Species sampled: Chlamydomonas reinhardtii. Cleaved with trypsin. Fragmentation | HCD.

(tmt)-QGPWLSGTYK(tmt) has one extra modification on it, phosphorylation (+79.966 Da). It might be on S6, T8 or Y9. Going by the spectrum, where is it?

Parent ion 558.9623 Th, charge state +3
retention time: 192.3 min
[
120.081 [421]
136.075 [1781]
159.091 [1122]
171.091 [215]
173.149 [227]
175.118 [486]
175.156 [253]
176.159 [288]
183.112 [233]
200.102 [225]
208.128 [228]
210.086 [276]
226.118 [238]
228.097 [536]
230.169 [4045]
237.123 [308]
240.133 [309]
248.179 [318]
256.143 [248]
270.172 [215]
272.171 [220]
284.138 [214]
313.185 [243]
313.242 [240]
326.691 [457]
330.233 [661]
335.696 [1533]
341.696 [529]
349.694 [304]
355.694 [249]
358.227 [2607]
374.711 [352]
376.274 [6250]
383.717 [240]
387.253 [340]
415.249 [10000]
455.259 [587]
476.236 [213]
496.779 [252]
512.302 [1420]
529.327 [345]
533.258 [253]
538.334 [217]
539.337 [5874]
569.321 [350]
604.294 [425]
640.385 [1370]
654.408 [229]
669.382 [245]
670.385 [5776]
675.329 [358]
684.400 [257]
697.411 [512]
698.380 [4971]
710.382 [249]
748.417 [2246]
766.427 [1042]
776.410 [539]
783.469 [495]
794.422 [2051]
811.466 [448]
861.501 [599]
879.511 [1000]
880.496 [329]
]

The answer is S6, corresponding to (tmt)-QGPWLS(ph)GTYK(tmt). Looking at y3 at 640.385 and y4 at 697.411, the match is with S6, not with T8. Modification at S6 explains y2 at 539.337, y3 at 640.385 and y4 at 697.411; modification at Y9 does not.

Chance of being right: 0.99
Interpreted peaks: immonium Y 136.075; immonium W 159.091; tag ion 230.169; int PW-CO 256.143; y2²⁺ 270.172; int PW 284.138; a1 330.233; b1 358.227; y1 376.274; y5-H3PO4²⁺ 383.717; a2 387.253; b2 415.249; b3 512.302; y2 539.337; y3 640.385; a4 670.385; y4 697.411; b4 698.380; y5-H3PO4 766.427; a5 783.469; b5 811.466; y6-H3PO4 879.511